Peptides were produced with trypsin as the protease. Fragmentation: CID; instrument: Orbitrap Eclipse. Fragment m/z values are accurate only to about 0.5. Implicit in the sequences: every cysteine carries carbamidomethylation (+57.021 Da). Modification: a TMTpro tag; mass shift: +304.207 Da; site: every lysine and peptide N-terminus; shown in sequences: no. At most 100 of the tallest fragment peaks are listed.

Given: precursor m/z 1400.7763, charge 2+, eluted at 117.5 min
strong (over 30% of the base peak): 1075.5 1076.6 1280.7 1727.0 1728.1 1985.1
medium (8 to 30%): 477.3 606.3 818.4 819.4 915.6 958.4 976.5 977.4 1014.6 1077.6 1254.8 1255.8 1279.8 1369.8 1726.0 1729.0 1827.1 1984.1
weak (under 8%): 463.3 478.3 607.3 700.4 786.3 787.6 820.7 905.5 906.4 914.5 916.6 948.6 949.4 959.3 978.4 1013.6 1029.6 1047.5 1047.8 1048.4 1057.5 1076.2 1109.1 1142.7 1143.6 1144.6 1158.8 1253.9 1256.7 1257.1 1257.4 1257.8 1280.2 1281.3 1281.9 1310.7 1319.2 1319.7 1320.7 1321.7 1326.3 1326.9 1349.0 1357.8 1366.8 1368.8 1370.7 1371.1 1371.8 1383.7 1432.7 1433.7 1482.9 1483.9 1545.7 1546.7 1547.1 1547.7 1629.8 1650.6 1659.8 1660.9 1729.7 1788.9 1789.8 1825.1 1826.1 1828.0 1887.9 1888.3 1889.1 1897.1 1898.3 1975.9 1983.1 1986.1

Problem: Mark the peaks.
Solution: 477.3 is b2, 478.3 is b2 13C, 606.3 is b3, 607.3 is b3 13C, 818.4 is b5, 819.4 is b5 13C, 905.5 is b6, 906.4 is b6 13C, 914.5 is y9, 958.4 is b7-H2O, 959.3 is b7-H2O 13C, 976.5 is b7, 977.4 is b7 13C, 1013.6 is y10, 1047.5 is a8, 1057.5 is b8-H2O, 1075.5 is b8, 1142.7 is y11, 1143.6 is y11 13C, 1144.6 is a9, 1255.8 is y12, 1256.7 is y12 13C, 1319.7 is b10, 1368.8 is y13, 1432.7 is b11, 1433.7 is b11 13C, 1545.7 is b12, 1726.0 is y16, 1825.1 is y17, 1983.1 is y19

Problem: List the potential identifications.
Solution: GDEPDSAVPFLLLEVSQLLLAGGR
Reliability: 99%
Could also be: none in contention

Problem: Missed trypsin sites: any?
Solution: The peptide contains none.

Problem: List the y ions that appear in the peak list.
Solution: y9, y10, y11, y12, y13, y16, y17 and y19.